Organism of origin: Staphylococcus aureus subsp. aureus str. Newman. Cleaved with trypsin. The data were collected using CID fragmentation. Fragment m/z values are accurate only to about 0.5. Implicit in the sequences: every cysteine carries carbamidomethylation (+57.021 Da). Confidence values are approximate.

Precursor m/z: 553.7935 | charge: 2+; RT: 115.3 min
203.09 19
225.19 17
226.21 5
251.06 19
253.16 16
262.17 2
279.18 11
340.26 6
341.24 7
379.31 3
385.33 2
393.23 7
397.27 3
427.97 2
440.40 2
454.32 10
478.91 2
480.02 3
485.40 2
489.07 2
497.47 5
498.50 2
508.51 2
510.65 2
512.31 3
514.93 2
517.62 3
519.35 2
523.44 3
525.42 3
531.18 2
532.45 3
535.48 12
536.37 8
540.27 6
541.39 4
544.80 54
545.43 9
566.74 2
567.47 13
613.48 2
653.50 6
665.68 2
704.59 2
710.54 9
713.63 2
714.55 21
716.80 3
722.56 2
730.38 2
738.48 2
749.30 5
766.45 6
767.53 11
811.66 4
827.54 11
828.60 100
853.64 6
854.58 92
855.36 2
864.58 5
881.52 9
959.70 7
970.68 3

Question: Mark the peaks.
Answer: y_7 at 828.60 | p-18(2+) at 544.80 | y_6 at 714.55 | a_2 at 251.06 | y_5 at 567.47 | b_2 at 279.18 | y_4 at 454.32 | b_7 at 881.52 | b_3 at 393.23 | y_3 at 341.24 | y_8 at 959.70 | b_4 at 540.27 | b_5 at 653.50 | b_6 at 766.45 | y_2 at 226.21 | b_7-17 at 864.58 | a_4 at 512.31

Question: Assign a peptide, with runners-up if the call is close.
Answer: FMNFLLDAK(+8)
Confidence: secure, 99%
Other possibilities: none found

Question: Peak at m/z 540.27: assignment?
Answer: m/z 540.27 is due to b_4, that is, the first 4 residues (FMNF), charge 1+.

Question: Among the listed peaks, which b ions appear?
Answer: b2, b3, b4, b5, b6 and b7.

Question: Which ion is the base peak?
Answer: For m/z 828.60, the assignment is y_7: the last 7 residues (NFLLDAK), charge 1+.

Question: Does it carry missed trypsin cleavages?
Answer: No, none.